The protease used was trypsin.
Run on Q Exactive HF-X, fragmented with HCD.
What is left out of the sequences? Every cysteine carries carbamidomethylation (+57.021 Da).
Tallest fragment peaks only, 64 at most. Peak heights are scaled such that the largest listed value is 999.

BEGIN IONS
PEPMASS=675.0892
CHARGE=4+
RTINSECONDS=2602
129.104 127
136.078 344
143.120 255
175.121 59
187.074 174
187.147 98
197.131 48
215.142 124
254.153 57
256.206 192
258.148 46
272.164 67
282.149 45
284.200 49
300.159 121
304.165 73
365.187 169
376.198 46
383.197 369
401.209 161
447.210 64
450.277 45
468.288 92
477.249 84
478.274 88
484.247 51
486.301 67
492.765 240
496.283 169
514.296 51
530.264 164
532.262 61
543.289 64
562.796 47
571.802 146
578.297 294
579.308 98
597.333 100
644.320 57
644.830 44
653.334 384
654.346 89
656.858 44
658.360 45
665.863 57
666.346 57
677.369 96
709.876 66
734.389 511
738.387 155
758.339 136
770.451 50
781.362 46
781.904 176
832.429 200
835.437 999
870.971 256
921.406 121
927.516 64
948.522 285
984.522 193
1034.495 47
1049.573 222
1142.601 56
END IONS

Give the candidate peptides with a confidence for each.
GEKDVNDYLTSGIYGTPQTKPEER
Chance of being right: 99%
Other candidates: none

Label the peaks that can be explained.
imm. Y (136.08) | y1 (175.12) | b2 (187.07) | internal SGI (258.15) | y2 (304.17) | internal KPEE (484.25) | y8 2+ (492.77) | y4 (530.26) | y9 2+ (543.29) | y10-H2O 2+ (562.80) | y10 2+ (571.80) | y11 2+ (653.33) | y5 (658.36) | y12 2+ (709.88) | y13 2+ (738.39) | b7 (758.34) | y14 2+ (781.90) | y15 2+ (832.43) | b8 (921.41) | y8 (984.52) | b9 (1034.50) | y10 (1142.60)
Looks chimeric with: EGLTITGVTTSNR, 2+, precursor 674.87. Ions: b3 (300.16) | y3 (376.20) | b4 (401.21) | y4 (477.25) | b5 (514.30) | y5 (578.30) | y6 (677.37) | y7 (734.39) | y8 (835.44) | y9 (948.52) | y10 (1049.57)